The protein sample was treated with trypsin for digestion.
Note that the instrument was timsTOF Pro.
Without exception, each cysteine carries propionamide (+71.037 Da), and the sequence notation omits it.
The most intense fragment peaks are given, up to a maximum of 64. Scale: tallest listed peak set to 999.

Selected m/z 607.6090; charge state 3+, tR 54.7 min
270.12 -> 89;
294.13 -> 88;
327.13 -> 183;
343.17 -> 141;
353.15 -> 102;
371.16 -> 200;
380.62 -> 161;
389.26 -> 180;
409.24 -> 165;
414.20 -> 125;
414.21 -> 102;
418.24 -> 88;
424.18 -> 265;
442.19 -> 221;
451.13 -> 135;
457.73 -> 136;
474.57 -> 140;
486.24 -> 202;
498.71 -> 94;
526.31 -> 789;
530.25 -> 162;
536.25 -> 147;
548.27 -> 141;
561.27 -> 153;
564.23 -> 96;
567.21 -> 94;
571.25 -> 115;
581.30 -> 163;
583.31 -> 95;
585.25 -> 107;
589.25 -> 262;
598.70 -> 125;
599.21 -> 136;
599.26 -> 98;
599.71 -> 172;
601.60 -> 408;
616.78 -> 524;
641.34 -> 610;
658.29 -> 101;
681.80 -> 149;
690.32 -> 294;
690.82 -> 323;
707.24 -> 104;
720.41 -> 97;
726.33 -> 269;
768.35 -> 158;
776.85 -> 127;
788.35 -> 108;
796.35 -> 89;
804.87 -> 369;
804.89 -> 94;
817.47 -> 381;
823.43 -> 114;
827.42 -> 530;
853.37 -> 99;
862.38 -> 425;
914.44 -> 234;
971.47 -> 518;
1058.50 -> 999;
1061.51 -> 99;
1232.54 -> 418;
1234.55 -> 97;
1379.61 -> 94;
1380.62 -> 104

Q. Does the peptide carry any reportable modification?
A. Negative.

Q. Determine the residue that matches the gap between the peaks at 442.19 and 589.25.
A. The separation is 147.06, consistent with phenylalanine (F) at residue mass 147.07.

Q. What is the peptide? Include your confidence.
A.
1. PDGTAFCSGSWDHTLR (prob. 99%)

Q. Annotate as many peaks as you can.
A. 353.15 is b4-H2O+, 371.16 is b4+, 389.26 is y3+, 414.20 is a5+, 414.21 is y6++, 424.18 is b5-H2O+, 442.19 is b5+, 457.73 is y7++, 486.24 is y8++, 526.31 is y4+, 561.27 is a6+, 571.25 is b6-H2O+, 589.25 is b6+, 601.60 is p-H2O+++, 616.78 is y10++, 641.34 is y5+, 681.80 is y11-NH3++, 690.32 is y11++, 690.82 is y11++ M+1, 796.35 is y14-NH3++, 804.87 is y14++, 827.42 is y6+, 853.37 is y15-H2O++, 862.38 is y15++, 914.44 is y7+, 971.47 is y8+, 1058.50 is y9+, 1232.54 is y10+, 1379.61 is y11+, 1380.62 is y11+ M+1

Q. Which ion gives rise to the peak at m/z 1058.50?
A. The peak at m/z 1058.50 is assigned to y9+, which represents the last 9 residues (SGSWDHTLR), charge 1+.

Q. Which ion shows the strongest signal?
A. The m/z 1058.50 peak is y9+, meaning the last 9 residues (SGSWDHTLR), charge 1+.

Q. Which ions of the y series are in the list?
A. y3, y4, y5, y6, y7, y8, y9, y10, y11, y14 and y15.